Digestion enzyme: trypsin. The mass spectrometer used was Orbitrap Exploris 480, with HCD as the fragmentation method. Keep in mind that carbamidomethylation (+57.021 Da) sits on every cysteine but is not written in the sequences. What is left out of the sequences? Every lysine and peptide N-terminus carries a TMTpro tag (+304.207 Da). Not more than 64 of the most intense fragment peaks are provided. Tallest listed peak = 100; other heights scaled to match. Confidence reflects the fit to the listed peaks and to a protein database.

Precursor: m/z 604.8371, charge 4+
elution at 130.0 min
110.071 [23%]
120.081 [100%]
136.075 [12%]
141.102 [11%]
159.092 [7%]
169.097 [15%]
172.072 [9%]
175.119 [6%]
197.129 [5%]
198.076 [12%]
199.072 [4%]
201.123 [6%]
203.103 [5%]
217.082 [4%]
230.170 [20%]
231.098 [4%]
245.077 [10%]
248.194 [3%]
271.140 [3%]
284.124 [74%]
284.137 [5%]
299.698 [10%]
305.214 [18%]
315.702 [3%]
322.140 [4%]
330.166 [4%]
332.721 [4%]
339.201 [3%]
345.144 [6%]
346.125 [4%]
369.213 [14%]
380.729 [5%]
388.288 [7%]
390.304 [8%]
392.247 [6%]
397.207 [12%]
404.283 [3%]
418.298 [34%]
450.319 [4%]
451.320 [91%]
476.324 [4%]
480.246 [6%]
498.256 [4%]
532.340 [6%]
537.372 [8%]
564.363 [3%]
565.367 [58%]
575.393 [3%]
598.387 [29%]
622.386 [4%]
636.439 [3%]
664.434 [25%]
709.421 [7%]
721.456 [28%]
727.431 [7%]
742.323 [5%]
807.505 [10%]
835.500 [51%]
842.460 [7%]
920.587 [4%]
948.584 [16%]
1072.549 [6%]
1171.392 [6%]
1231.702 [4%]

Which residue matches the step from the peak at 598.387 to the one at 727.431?
Spacing 129.044 -> glutamate (E), residue mass 129.043.

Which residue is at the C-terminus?
Lysine, written K.

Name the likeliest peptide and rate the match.
  LFVGNLPADITEDEFK | 0.99

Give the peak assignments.
120.081 (immonium F) | 141.102 (int(PA-CO)) | 169.097 (int(PA)) | 172.072 (int(GN)) | 203.103 (int(TE-CO)) | 217.082 (int(ED-CO)) | 231.098 (int(TE)) | 245.077 (int(ED)) | 271.140 (int(VGN)) | 284.124 (int(PAD)) | 299.698 (y2^2) | 305.214 (whole tag) | 330.166 (int(DIT)) | 346.125 (int(TED)) | 390.304 (a1) | 397.207 (int(LPAD)) | 418.298 (b1) | 451.320 (y1) | 498.256 (int(PADIT)) | 537.372 (a2) | 565.367 (b2) | 598.387 (y2) | 636.439 (a3) | 664.434 (b3) | 709.421 (y3-H2O) | 721.456 (b4) | 727.431 (y3) | 807.505 (a5) | 835.500 (b5) | 842.460 (y4) | 920.587 (a6) | 948.584 (b6) | 1072.549 (y6) | 1231.702 (b9)

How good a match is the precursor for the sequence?
+0.4 ppm, based on a calculated m/z of 604.8368.